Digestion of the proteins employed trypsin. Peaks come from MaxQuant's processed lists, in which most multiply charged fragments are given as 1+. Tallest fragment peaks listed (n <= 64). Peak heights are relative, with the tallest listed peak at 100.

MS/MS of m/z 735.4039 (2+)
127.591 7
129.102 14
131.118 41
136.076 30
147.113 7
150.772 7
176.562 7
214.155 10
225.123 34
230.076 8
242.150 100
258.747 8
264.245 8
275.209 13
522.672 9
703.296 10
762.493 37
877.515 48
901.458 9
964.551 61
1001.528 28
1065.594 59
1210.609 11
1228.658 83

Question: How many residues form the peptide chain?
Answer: It has 13 residues.

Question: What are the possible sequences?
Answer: LQYTSN(deam)GGFLIKK [confident]

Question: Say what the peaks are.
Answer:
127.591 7 ?
129.102 14 y(1)-H2O
131.118 41 ?
136.076 30 Imm-Y
147.113 7 y(1)
150.772 7 ?
176.562 7 ?
214.155 10 a(2)
225.123 34 b(2)-NH3
230.076 8 internal-N(deam)GG
242.150 100 b(2)
258.747 8 ?
264.245 8 ?
275.209 13 y(2)
522.672 9 ?
703.296 10 ?
762.493 37 y(7)
877.515 48 y(8)
901.458 9 ?
964.551 61 y(9)
1001.528 28 ?
1065.594 59 y(10)
1210.609 11 ?
1228.658 83 y(11)

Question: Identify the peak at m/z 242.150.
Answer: m/z 242.150 is labelled b(2), which refers to the first 2 residues (LQ), charge 1+.

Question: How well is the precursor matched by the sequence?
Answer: The computed m/z is 735.4036; the error is therefore +0.5 ppm.

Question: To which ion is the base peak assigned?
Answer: Ion: b(2). m/z: 242.150. Corresponds to the first 2 residues (LQ), charge 1+.

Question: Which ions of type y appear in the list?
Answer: y1, y2, y7, y8, y9, y10 and y11.